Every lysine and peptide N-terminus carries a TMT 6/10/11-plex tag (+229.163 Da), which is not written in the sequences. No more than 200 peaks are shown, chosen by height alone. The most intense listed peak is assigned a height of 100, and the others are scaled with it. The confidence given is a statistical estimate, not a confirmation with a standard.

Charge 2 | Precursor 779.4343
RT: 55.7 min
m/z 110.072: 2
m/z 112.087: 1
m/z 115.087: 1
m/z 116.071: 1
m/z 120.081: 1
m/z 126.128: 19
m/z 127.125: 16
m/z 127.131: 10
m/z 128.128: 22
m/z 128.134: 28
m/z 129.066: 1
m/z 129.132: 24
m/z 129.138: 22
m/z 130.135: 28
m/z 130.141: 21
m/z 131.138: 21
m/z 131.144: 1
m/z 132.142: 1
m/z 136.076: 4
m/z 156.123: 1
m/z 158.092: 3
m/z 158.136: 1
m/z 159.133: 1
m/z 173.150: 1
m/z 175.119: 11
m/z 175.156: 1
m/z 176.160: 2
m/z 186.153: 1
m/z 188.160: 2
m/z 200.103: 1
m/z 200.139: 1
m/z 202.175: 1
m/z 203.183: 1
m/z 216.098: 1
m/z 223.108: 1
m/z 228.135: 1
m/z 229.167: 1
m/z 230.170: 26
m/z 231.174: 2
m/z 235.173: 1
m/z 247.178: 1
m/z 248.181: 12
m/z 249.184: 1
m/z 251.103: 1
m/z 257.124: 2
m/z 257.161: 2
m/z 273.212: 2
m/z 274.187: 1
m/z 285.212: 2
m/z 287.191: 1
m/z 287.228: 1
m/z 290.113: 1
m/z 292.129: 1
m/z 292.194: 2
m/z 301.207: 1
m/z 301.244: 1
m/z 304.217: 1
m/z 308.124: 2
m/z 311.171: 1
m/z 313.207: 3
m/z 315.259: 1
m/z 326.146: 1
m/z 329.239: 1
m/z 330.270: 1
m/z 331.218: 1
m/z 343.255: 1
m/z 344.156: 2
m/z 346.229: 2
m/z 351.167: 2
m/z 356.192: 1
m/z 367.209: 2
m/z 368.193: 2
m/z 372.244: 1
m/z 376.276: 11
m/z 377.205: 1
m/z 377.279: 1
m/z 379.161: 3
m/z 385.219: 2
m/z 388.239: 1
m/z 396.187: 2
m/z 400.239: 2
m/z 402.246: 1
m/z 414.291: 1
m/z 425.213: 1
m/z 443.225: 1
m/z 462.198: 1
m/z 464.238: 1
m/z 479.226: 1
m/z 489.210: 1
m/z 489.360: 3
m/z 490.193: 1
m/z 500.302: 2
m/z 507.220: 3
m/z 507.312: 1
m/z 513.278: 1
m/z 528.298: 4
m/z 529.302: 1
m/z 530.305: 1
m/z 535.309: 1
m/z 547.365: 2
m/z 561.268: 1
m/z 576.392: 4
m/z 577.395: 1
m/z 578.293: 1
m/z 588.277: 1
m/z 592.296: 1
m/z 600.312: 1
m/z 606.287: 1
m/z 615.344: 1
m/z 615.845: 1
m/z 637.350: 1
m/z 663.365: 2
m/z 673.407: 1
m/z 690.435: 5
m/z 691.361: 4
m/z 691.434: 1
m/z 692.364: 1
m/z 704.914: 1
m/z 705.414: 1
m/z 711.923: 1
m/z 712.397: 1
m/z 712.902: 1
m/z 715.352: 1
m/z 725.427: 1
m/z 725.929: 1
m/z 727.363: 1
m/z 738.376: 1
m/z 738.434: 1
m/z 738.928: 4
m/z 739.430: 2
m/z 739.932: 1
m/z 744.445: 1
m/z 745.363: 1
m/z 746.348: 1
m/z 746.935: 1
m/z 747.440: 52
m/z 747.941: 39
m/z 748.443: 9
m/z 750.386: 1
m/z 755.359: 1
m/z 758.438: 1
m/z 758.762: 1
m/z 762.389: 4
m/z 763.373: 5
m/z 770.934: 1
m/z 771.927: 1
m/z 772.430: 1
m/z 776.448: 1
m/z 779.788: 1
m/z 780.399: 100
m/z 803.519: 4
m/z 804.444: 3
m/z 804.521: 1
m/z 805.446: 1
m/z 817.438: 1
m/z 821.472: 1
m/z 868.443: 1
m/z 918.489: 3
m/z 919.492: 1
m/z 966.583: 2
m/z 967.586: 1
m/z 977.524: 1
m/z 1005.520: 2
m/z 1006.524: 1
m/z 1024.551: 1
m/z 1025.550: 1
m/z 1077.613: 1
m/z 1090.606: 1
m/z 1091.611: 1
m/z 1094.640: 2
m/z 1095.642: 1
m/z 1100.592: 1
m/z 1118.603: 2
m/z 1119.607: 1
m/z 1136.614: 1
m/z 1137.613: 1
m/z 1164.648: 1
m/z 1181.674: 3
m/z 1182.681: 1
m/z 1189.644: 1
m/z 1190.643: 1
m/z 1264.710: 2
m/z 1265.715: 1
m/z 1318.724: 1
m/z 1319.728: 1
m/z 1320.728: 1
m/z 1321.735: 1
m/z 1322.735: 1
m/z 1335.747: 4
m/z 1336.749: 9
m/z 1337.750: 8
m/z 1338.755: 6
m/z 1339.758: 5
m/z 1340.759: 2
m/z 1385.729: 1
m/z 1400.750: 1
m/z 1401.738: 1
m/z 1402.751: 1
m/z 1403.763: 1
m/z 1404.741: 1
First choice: M[+15.9949]SQYLNSLK, 99%
PTMs: oxidation on M1
Elemental formula: C63[13C]8H118N14[15N]2O20S
Error: -6.3 ppm
Bond coverage: 8 of 8
Protein match: cytochrome-b5 reductase (CYB5R1, A0A9L0RD91)
Measured neutral mass: 1556.854 Da
Explained peaks:
- reporter, 126.13
- reporter, 127.13
- reporter, 127.13
- reporter, 128.13
- reporter, 128.13
- reporter, 129.13
- reporter, 129.14
- reporter, 130.14
- reporter, 130.14
- reporter, 131.14
- reporter, 131.14
- reporter 13C, 132.14
- imm(Y), 136.08
- cleaved tag, 230.17
- cleaved tag 13C, 231.17
- y(1)+, 376.28
- b(1)+, 377.21
- y(1)+ 13C, 377.28
- b(2)-CH4SO+, 400.24
- b(2)+, 464.24
- y(2)+, 489.36
- b(3)-CH4SO+, 528.30
- b(3)-CH4SO+ 13C, 529.30
- y(3)+, 576.39
- y(3)+ 13C, 577.40
- b(3)+, 592.30
- y(4)-NH3+, 673.41
- y(4)+, 690.44
- b(4)-CH4SO+, 691.36
- y(4)+ 13C, 691.43
- b(4)-CH4SO+ 13C, 692.36
- a(4)+, 727.36
- prec-CH4SO++, 747.44
- prec-CH4SO++ 13C, 747.94
- prec-CH4SO++ 13C2, 748.44
- b(4)+, 755.36
- y(5)+, 803.52
- b(5)-CH4SO+, 804.44
- y(5)+ 13C, 804.52
- b(5)-CH4SO+ 13C, 805.45
- b(5)+, 868.44
- b(6)-CH4SO+, 918.49
- b(6)-CH4SO+ 13C, 919.49
- y(6)+, 966.58
- y(6)+ 13C, 967.59
- b(7)-CH4SO+, 1005.52
- b(7)-CH4SO+ 13C, 1006.52
- y(7)-NH3+, 1077.61
- y(7)+, 1094.64
- y(7)+ 13C, 1095.64
- b(8)-CH4SO+, 1118.60
- b(8)-CH4SO+ 13C, 1119.61
- y(8)-NH3+, 1164.65
- y(8)+, 1181.67
- y(8)+ 13C, 1182.68

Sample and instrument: The sample was prepared from Equus caballus. Conditions of this sample: strain: Warmblood; material: gluteus medius muscle; mixed groups: myofibrillar myopathy and control horses in one TMT10 set; extract: RIPA buffer protein extract, tryptic peptides. Proteins were digested with trypsin. Mass spectrometer used: Q Exactive HF.